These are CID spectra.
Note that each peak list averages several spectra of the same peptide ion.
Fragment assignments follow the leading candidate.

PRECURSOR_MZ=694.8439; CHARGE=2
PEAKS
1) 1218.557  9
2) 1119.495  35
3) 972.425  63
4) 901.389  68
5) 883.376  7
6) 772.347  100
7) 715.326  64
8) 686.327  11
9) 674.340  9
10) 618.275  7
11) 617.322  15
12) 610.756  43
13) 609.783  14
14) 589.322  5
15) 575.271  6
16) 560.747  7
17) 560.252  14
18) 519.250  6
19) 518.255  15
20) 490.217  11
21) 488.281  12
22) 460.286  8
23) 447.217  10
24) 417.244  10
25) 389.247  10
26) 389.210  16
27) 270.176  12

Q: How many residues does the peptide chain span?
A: Number of residues: 14.

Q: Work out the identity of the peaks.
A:
490.22,y4+
618.28,y6+
715.33,y7+
772.35,y8+
901.39,y9+
972.43,y10+
1119.50,y11+
560.25,y11++
1218.56,y12+
609.78,y12++
270.18,b3+
417.24,b4+
488.28,b5+
617.32,b6+
674.34,b7+
883.38,y9-H2O+
389.25,a4+
460.29,a5+
589.32,a6+
686.33,parent-NH3++
389.21,AVFA internal
447.22,VFAE internal
560.75,y11++ 13C

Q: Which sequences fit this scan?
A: VAVFAEGPGADEAR
Match probability: 0.99

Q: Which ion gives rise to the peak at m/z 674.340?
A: m/z 674.340: b7+, the first 7 residues (VAVFAEG), charge 1+.